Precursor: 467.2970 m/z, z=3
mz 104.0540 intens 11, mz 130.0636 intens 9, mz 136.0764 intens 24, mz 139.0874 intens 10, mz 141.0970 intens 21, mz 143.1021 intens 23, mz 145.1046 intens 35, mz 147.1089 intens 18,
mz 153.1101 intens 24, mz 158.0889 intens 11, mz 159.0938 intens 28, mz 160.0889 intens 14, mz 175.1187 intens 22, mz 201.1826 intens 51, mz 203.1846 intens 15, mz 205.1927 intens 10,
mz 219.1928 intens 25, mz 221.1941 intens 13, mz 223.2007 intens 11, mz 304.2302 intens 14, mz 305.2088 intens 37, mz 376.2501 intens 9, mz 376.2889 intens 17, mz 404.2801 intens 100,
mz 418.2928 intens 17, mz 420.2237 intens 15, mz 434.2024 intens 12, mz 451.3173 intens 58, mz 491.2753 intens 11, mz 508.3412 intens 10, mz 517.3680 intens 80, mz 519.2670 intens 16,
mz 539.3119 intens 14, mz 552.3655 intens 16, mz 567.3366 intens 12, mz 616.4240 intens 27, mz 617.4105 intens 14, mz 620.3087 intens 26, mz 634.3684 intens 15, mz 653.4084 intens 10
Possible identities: {"(+304.21)-VIVMTTK(+304.21)": "secure"}
Modifications: an iTRAQ 8-plex tag on the N-terminus and an iTRAQ 8-plex tag on K7 | Chemical formula: C49[13C]14H114N14[15N]2O16S | Calculated mass: 1398.8730 Da | Precursor error: -2.7 ppm | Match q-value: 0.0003 | Species: Homo sapiens | Order taken from the database: none
Interpreted peaks:
| m/z | ion |
|---|---|
| 451.3173 | y1 |
| 552.3655 | y2 |
| 653.4084 | y3 |
| 404.2801 | b1 |
| 517.3680 | b2 |
| 616.4240 | b3 |
| 376.2889 | a1 |
| 104.0540 | imm(M) |

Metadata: Taxonomy: Homo sapiens. The sample: strain: Calu-3; material: cells. Proteolytic enzyme: trypsin. MS used: TripleTOF 5600.